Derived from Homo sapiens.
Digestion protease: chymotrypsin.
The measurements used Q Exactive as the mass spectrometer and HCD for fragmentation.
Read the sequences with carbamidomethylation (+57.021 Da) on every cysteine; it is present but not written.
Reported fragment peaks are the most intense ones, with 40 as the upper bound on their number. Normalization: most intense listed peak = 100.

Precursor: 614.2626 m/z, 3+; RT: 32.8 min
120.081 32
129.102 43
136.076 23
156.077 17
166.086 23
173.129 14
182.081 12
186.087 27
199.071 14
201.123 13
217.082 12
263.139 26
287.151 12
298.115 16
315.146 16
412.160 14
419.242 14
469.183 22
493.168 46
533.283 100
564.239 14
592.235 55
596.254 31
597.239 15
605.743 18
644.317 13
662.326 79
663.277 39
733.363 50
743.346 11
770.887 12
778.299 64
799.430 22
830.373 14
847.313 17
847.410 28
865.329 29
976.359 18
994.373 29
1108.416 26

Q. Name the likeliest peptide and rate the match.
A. [-17.0265]-QDEHVADSENAENRPF
Confidence in the match: 99%
Lower-ranked matches: none

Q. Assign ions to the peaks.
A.
  533.283 y(4)
  662.326 y(5)
  778.299 b(7)
  592.235 b(5)
  733.363 y(6)
  493.168 b(4)
  663.277 b(6)
  120.081 Imm-F
  994.373 b(9)
  865.329 b(8)
  847.410 y(7)
  186.087 int(NA)
  1108.416 b(10)
  263.139 y(2)
  166.086 y(1)
  976.359 b(9)-18
  830.373 y(7)-17
  419.242 y(3)
  564.239 a(5)
  199.071 a(2)
  644.317 y(5)-18
  217.082 int(SE)
  743.346 y(13)^2

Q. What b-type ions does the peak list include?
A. b4, b5, b6, b7, b8, b9 and b10.

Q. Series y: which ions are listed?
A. y1, y2, y3, y4, y5, y6, y7 and y13.